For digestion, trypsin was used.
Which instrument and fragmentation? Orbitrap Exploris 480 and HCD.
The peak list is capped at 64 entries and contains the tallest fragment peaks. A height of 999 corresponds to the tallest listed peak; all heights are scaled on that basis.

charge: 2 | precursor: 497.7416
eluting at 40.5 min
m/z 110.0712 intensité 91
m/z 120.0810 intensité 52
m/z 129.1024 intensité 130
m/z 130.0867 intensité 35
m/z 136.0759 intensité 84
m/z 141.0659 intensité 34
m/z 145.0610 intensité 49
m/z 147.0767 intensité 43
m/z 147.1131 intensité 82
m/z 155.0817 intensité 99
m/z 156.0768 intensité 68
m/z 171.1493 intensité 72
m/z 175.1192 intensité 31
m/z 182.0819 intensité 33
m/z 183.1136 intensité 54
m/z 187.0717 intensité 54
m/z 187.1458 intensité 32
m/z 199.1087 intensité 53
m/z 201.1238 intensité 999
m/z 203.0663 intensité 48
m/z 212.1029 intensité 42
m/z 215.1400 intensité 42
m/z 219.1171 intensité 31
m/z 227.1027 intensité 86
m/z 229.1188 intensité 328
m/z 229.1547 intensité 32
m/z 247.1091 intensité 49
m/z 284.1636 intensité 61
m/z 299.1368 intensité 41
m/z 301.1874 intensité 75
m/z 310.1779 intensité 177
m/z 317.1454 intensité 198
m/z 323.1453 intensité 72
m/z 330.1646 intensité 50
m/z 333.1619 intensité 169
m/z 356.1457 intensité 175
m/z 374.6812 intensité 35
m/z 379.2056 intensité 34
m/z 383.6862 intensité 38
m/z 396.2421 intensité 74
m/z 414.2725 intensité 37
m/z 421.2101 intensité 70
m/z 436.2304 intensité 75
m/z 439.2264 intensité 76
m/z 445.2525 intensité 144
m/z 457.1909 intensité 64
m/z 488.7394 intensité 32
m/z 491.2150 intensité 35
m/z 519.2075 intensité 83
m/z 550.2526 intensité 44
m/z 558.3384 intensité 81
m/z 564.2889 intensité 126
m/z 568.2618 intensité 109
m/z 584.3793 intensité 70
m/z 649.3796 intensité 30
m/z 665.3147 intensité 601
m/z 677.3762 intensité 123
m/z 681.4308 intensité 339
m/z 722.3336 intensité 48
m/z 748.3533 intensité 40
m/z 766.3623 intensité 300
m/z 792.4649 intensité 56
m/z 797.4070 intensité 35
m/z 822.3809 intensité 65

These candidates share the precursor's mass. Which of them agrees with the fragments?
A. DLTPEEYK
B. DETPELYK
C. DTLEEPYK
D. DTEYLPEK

(A)
Matched b and y ions per candidate: 9 for A, 2 for B, 5 for C and 1 for D.

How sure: 0.99
Fragment annotation: [(201.12, "a2"), (665.31, "y5"), (229.12, "b2"), (766.36, "y6"), (310.18, "y2"), (356.15, "int. PEE"), (333.16, "y5++"), (129.10, "y1-H2O"), (568.26, "y4"), (227.10, "int. PE"), (136.08, "Imm-Y"), (519.21, "int. PEEY"), (147.11, "y1"), (421.21, "y3-H2O"), (457.19, "int. TPEE"), (199.11, "int. TP"), (330.16, "b3"), (550.25, "y4-H2O"), (215.14, "int. LT"), (748.35, "y6-H2O"), (383.69, "y6++"), (130.09, "y1-NH3"), (374.68, "y6-H2O++"), (488.74, "precursor-H2O++"), (187.15, "int. LT-CO")]